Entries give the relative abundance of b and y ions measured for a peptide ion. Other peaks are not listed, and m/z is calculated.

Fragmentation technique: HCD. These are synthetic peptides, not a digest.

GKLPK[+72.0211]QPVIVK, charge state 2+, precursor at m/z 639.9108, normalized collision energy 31
147.113	54	y1
186.124	80	b2
246.181	21	y2
299.208	48	b3
359.265	11	y3
396.261	1	b4
442.284	1	y7++
460.782	1	b8++
490.811	61	y8++
517.324	3	b9++
547.353	25	y9++
555.386	28	y5
611.400	1	y10++
683.445	4	y6
724.435	5	b6
883.561	8	y7
920.556	4	b8
980.614	100	y8
1033.641	4	b9
1093.698	15	y9
1132.709	3	b10

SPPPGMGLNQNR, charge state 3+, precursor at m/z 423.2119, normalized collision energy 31
175.119	34	y1
185.092	69	b2
266.135	11	y4++
282.145	10	b3
289.162	19	y2
322.677	4	y5++
351.188	2	y6++
416.708	5	y7++
417.220	30	y3
436.219	42	b5
493.745	10	y9++
531.263	100	y4
542.272	41	y10++
567.260	12	b6
590.798	1	y11++
624.281	33	b7
644.347	17	y5
701.369	18	y6
737.365	4	b8
832.409	4	y7
889.431	1	y8
986.484	1	y9

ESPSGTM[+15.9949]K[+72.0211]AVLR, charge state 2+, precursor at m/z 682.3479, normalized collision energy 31
175.119	44	y1
217.082	5	b2
288.203	13	y2
387.271	14	y3
401.167	1	b4
403.234	1	y6++
458.309	19	y4
489.216	5	b9++
525.784	5	y9++
574.311	100	y10++
617.827	6	y11++
658.425	7	y5
706.271	2	b7
805.460	15	y6
963.529	14	y8
1050.561	22	y9
1147.614	8	y10

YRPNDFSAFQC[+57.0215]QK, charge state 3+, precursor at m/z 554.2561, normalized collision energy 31
147.113	28	y1
266.137	1	b4++
275.171	8	y2
320.172	13	b2
323.651	13	b5++
355.668	5	y5++
397.185	7	b6++
435.202	41	y3
440.701	9	b7++
476.220	7	b8++
508.237	3	y8++
531.267	5	b4
549.754	2	b9++
563.261	29	y4
646.294	100	b5
671.298	2	y11++
710.329	52	y5
781.366	23	y6
793.363	24	b6
868.398	41	y7
880.395	30	b7
951.432	19	b8
1015.467	2	y8
1098.500	2	b9

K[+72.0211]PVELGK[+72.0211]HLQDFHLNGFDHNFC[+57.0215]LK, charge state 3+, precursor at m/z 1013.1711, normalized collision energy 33
147.113	41	y1
260.197	25	y2
298.176	44	b2
397.245	100	b3
526.287	39	b4
639.371	16	b5
695.372	24	b11++
696.393	14	b6
837.436	8	b13++
896.509	9	b7
1033.568	14	b8
1110.558	22	b18++
1137.515	10	y9
1389.737	19	b11
1536.806	12	b12

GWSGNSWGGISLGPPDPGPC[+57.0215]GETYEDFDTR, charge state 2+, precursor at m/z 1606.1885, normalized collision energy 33
175.119	29	y1
244.108	11	b2
276.167	100	y2
538.262	33	y4
653.289	23	y5
945.395	16	y7
1046.443	14	y8
1232.507	20	y10
1643.664	79	y14

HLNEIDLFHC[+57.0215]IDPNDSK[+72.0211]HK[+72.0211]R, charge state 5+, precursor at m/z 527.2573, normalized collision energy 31
175.119	18	y1
247.622	3	b4++
251.150	31	b2
256.651	5	y3++
267.152	2	y5+++
304.164	7	b5++
356.709	11	y4++
365.193	10	b3
375.235	6	y2
375.860	3	y8+++
400.225	15	y5++
457.738	16	y6++
494.236	100	b4
512.294	13	y3
514.760	3	y7++
563.286	60	y8++
607.320	5	b5
620.799	3	y9++
677.341	20	y10++
712.410	6	y4
722.347	6	b6
753.348	4	b18+++
794.710	6	y18+++
799.442	5	y5
914.469	3	y6

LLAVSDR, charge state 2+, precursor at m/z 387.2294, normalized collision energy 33
175.119	50	y1
227.175	16	b2
238.627	1	y4++
290.146	2	y2
298.213	2	b3
377.178	12	y3
476.246	19	y4
547.283	100	y5
660.367	21	y6

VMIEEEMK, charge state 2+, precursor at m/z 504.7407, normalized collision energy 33
147.113	56	y1
231.116	30	b2
278.153	27	y2
407.196	12	y3
536.238	27	y4
665.281	40	y5
778.365	100	y6
909.406	39	y7

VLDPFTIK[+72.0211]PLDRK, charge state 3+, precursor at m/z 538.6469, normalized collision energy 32
147.113	11	y1
152.111	1	y2++
213.160	46	b2
303.214	18	y2
314.692	7	y5++
328.187	24	b3
414.751	6	y6++
418.241	6	y3
425.239	1	b4
471.293	8	y7++
521.816	9	y8++
531.325	3	y4
572.308	1	b5
595.351	17	y9++
628.378	100	y5
643.877	53	y10++
673.356	6	b6
701.390	23	y11++
734.414	1	b12++
757.932	3	y12++
786.440	3	b7
828.494	44	y6
941.578	25	y7
986.556	1	b8
1042.625	36	y8
1189.694	5	y9
1286.747	3	y10

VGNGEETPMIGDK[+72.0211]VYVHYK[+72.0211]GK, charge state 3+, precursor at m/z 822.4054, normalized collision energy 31
136.074	42	immonium Y
147.113	16	y1
157.097	54	b2
204.134	34	y2
271.140	30	b3
328.162	13	b4
352.690	9	y5++
402.224	3	y6++
404.250	39	y3
457.204	11	b5
483.756	8	y7++
533.290	9	y8++
567.314	67	y4
586.247	3	b6
633.348	30	y9++
687.294	8	b7
690.862	16	y10++
704.373	78	y5
719.372	34	y11++
775.914	24	y12++
803.441	30	y6
831.888	4	b15++
841.435	6	y13++
889.961	100	y14++
940.485	67	y15++
966.504	92	y7
1005.006	14	y16++
1065.573	38	y8
1069.527	2	y17++
1085.493	1	b11
1098.038	7	y18++
1200.520	2	b12
1265.689	4	y9
1380.716	1	y10
1437.737	39	y11
1550.821	21	y12
1681.862	4	y13
1778.915	3	y14

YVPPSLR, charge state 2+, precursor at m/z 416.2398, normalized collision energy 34
175.119	22	y1
236.648	24	y4++
263.139	3	b2
285.174	45	y5++
288.203	3	y2
375.235	10	y3
472.288	100	y4
569.341	95	y5
668.409	1	y6

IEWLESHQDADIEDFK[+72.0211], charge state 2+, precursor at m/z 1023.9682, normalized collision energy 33
110.071	11	immonium H
243.134	72	b2
429.213	100	b3
542.297	13	b4
645.286	16	y10++
688.802	13	y11++
753.323	7	y12++
809.865	6	y13++
895.431	10	b7
902.905	24	y14++
1023.489	9	b8
1024.447	51	y8
1152.505	21	y9
1289.564	33	y10
1324.580	7	b11
1376.596	35	y11
1505.639	29	y12
1618.723	11	y13
1681.734	8	b14